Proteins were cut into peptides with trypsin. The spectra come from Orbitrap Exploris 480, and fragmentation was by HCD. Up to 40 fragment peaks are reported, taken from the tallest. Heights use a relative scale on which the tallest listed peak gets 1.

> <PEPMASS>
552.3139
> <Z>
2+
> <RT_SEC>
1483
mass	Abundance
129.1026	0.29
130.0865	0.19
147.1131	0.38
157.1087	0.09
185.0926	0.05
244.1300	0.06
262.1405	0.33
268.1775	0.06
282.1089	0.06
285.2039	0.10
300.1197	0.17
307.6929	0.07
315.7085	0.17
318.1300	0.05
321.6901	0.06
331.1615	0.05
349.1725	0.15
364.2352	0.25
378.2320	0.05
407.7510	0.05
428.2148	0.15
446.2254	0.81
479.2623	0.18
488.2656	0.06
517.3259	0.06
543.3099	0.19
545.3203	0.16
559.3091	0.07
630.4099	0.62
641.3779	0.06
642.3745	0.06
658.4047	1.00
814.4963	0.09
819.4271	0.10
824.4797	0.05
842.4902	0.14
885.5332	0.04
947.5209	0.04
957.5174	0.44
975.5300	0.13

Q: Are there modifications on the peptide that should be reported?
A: The answer is no.

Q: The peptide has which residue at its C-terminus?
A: Lysine, symbol K.

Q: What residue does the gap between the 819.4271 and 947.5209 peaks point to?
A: Difference 128.0938, in line with lysine (K) (residue mass 128.0950).

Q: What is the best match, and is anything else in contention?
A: RKPYLPSDK, probability 99%

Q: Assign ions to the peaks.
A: 658.4047 b5 | 446.2254 y4 | 630.4099 a5 | 957.5174 b8 | 147.1131 y1 | 262.1405 y2 | 129.1026 y1-18 | 543.3099 prec-18^2 | 130.0865 y1-17 | 479.2623 b8^2 | 300.1197 internal PSD | 545.3203 b4 | 428.2148 y4-18 | 349.1725 y3 | 842.4902 b7 | 819.4271 y7 | 285.2039 b2 | 814.4963 a7 | 559.3091 y5 | 268.1775 b2-17 | 517.3259 a4 | 244.1300 y2-18 | 282.1089 internal PSD-18 | 641.3779 b5-17 | 185.0926 internal PS | 824.4797 b7-18 | 378.2320 b6^2 | 331.1615 y3-18 | 947.5209 y8

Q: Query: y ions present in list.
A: y1, y2, y3, y4, y5, y7 and y8.

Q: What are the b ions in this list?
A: b2, b4, b5, b6, b7 and b8.

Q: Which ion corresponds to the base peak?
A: m/z 658.4047 corresponds to b5, i.e. the first 5 residues (RKPYL), charge 1+.